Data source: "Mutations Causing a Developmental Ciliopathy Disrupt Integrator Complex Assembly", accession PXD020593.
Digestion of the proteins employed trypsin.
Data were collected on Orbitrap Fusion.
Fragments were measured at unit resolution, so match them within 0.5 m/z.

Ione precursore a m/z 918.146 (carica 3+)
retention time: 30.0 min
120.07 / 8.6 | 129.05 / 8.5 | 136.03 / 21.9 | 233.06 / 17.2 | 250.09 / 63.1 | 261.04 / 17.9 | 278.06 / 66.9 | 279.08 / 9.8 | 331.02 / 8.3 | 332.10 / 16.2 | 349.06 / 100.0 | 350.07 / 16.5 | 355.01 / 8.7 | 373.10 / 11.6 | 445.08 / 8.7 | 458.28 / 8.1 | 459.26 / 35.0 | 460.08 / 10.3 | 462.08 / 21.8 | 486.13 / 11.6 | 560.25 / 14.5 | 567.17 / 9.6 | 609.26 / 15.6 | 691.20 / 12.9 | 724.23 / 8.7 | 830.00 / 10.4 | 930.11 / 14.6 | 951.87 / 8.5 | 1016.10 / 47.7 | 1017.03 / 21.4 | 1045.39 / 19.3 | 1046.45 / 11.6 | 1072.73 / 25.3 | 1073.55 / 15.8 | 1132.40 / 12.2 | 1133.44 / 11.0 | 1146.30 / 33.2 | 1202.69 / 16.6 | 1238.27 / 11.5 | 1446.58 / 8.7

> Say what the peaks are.
349.06 b(3); 278.06 b(2); 250.09 a(2); 1016.10 y(20)++; 459.26 y(4); 1146.30 y(22)++; 1072.73 y(21)++; 136.03 imm(Y); 462.08 b(4); 1045.39 y(10); 261.04 b(2)-NH3; 1202.69 y(23)++; 350.07 b(3) 13C; 332.10 b(3)-NH3; 609.26 b(5); 930.11 y(18)++; 560.25 y(5); 691.20 y(6); 1132.40 y(11); 1046.45 y(10) 13C; 1238.27 y(24)++; 1133.44 y(11) 13C; 830.00 y(16)++; 460.08 y(4) 13C; 445.08 b(4)-NH3; 724.23 y(14)++; 1446.58 y(14); 120.07 imm(F); 129.05 y(1)-H2O; 331.02 b(3)-H2O

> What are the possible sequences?
1. NYALFIGDTVLVGEQSPASVMTPSKK (confidence 0.99)

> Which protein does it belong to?
FACT complex subunit spt16 (dre4, Q8IRG6, Drosophila melanogaster), residues 399 to 424.

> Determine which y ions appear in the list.
y4, y5, y6, y10, y11, y14, y16, y18, y20, y21, y22, y23 and y24.

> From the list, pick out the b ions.
b2, b3, b4 and b5.